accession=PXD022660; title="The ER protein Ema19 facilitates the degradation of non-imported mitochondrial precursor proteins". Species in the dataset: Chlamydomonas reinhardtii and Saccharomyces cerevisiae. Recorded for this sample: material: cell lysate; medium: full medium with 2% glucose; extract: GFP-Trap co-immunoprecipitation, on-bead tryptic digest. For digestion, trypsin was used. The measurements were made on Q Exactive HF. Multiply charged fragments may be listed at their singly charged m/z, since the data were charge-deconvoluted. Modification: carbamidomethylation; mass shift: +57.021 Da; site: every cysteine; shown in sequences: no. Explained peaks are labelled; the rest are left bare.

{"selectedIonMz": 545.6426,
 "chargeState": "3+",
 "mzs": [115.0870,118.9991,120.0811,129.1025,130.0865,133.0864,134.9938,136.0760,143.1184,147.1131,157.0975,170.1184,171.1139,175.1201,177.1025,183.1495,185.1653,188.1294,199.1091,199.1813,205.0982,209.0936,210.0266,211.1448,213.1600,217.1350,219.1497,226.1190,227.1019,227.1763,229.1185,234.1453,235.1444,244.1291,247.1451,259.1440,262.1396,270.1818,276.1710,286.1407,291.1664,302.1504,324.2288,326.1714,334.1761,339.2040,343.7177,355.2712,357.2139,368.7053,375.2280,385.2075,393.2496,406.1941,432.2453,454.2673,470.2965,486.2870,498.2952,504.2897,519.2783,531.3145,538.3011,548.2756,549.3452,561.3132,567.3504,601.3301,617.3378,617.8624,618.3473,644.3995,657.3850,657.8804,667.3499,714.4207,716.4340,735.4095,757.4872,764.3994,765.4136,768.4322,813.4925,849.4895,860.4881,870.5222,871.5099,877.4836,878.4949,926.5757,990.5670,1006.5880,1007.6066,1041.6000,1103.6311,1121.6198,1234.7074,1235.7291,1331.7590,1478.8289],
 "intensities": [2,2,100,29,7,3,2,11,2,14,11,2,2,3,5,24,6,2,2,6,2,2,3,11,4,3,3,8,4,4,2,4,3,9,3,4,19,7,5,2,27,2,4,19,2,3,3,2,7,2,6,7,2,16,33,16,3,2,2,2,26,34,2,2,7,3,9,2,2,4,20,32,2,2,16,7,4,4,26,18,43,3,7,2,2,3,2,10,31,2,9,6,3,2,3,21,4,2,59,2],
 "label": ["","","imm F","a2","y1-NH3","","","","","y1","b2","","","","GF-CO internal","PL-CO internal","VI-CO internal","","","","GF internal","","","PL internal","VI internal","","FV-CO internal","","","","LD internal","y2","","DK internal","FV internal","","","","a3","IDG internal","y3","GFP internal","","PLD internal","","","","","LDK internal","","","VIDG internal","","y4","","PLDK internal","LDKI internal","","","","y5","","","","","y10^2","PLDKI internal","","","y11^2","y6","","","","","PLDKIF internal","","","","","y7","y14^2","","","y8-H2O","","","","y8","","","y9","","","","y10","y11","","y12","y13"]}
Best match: VGFPLDKIFVIDGSK, secure
Modifications: none; Calculated monoisotopic mass: 1633.9079 Da; Error: -1.2 ppm; Backbone bonds with an ion: 14 of 14; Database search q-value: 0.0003; Order not fixed by the main ion series: none